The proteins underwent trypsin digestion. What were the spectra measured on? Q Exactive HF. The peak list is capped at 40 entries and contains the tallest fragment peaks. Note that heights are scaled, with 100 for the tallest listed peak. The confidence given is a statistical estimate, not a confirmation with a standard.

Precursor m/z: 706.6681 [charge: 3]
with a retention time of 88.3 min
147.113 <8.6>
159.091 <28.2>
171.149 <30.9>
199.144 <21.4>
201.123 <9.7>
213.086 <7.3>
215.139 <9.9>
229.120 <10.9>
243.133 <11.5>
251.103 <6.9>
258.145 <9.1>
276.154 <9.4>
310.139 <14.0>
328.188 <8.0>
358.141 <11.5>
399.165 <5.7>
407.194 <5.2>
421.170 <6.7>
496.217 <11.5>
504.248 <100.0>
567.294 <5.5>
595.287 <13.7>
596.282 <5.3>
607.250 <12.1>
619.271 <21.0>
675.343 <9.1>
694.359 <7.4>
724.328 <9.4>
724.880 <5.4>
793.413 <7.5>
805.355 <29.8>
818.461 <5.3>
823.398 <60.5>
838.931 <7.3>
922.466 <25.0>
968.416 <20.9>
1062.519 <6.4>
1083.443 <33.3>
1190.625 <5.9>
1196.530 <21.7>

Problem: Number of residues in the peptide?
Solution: The peptide is 17 residues long.

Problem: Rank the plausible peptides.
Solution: VVEPPDWVLDYWDPMEK
Probability correct: 0.99

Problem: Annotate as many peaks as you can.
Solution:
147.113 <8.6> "y1"
159.091 <28.2> "Imm-W"
171.149 <30.9> "a2"
199.144 <21.4> "b2"
201.123 <9.7> "VE-CO internal"
213.086 <7.3> "PD internal"
215.139 <9.9> "n/a"
229.120 <10.9> "VE internal"
243.133 <11.5> "n/a"
251.103 <6.9> "n/a"
258.145 <9.1> "y2-H2O"
276.154 <9.4> "y2"
310.139 <14.0> "y5²⁺"
328.188 <8.0> "b3"
358.141 <11.5> "PME internal"
399.165 <5.7> "PDW internal"
407.194 <5.2> "y3"
421.170 <6.7> "n/a"
496.217 <11.5> "PPDW internal"
504.248 <100.0> "y4"
567.294 <5.5> "n/a"
595.287 <13.7> "PPDWV internal"
596.282 <5.3> "n/a"
607.250 <12.1> "n/a"
619.271 <21.0> "y5"
675.343 <9.1> "n/a"
694.359 <7.4> "n/a"
724.328 <9.4> "n/a"
724.880 <5.4> "n/a"
793.413 <7.5> "n/a"
805.355 <29.8> "y6"
818.461 <5.3> "n/a"
823.398 <60.5> "b7"
838.931 <7.3> "n/a"
922.466 <25.0> "b8"
968.416 <20.9> "y7"
1062.519 <6.4> "n/a"
1083.443 <33.3> "y8"
1190.625 <5.9> "n/a"
1196.530 <21.7> "y9"

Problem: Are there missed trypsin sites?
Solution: None.